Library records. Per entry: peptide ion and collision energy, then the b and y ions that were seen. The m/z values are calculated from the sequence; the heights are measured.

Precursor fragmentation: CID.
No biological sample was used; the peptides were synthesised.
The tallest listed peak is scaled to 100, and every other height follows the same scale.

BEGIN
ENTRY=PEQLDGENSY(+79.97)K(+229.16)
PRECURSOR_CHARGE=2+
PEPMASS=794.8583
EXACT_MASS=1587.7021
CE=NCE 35
mz,intensity,label
227.103,2,b2
355.161,25,b3
376.276,20,y1
468.245,14,b4
475.215,1,y5++
503.726,2,y6++
561.239,2,y7++
583.272,56,b5
617.781,3,y8++
619.305,20,y2
640.294,4,b6
681.811,12,y9++
706.337,34,y3
746.332,100,y10++
769.336,23,b7
820.380,43,y4
883.379,8,b8
949.423,5,y5
970.411,4,b9
1006.444,85,y6
1121.471,34,y7
1213.441,3,b10
1234.555,16,y8
END

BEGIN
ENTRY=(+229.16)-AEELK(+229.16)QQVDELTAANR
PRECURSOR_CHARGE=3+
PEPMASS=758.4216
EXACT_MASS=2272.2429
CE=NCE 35
mz,intensity,label
289.162,2,y2
301.207,10,b1
360.199,5,y3
430.250,24,b2
431.236,12,y4
515.321,36,b5++
532.284,16,y5
558.786,2,y10++
559.292,38,b3
579.350,34,b6++
643.379,71,b7++
645.368,38,y6
672.377,17,b4
692.914,39,b8++
750.427,38,b9++
774.410,100,y7
801.444,29,y12++
814.948,98,b10++
857.986,42,y13++
871.490,50,b11++
889.437,43,y8
922.507,48,y14++
957.533,23,b13++
987.029,33,y15++
988.506,34,y9
993.051,26,b14++
1029.635,9,b5
1050.073,58,b15++
1116.564,14,y10
1157.693,3,b6
1244.623,10,y11
1285.752,1,b7
END

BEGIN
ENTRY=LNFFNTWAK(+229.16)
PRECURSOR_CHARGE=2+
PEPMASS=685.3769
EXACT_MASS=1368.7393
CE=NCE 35
mz,intensity,label
228.134,5,b2
375.203,21,b3
376.276,55,y1
424.745,1,y5++
447.313,100,y2
498.279,2,y6++
522.271,6,b4
571.813,18,y7++
628.835,12,y8++
633.392,57,y3
636.314,16,b5
734.440,28,y4
737.362,10,b6
848.483,31,y5
923.441,14,b7
994.478,15,b8
995.551,29,y6
1142.620,5,y7
END